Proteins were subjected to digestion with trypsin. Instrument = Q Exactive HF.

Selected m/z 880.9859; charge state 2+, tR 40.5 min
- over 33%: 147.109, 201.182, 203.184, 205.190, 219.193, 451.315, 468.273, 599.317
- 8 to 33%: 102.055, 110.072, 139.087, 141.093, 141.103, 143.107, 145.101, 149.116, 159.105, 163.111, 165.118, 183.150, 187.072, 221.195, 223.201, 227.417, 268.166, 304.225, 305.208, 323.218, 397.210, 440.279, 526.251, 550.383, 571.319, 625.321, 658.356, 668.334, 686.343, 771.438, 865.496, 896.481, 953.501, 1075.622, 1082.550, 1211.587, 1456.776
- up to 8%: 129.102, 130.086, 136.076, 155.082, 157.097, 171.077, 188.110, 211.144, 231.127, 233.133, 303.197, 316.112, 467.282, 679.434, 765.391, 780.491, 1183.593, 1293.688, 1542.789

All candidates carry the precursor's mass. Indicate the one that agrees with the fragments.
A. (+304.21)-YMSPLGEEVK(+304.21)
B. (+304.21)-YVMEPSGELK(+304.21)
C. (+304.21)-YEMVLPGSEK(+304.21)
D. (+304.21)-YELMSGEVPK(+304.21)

A, peptide (+304.21)-YMSPLGEEVK(+304.21). The b and y ions that match come to 13 for A, 3 for B, 3 for C and 3 for D.

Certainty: 99%
Fragment ions: 468.27: b1 | 451.32: y1 | 599.32: b2 | 440.28: a1 | 686.34: b3 | 305.21: intact tag | 668.33: b3-H2O | 658.36: a3 | 550.38: y2 | 1075.62: y7 | 571.32: a2 | 896.48: b5 | 1082.55: b7 | 865.50: y5 | 953.50: b6 | 1211.59: b8 | 526.25: internal PLGEE | 102.06: immonium E | 268.17: internal PLG | 316.11: internal GEE | 1293.69: y9 | 679.43: y3 | 211.14: internal PL | 765.39: b4-H2O | 136.08: immonium Y | 1183.59: a8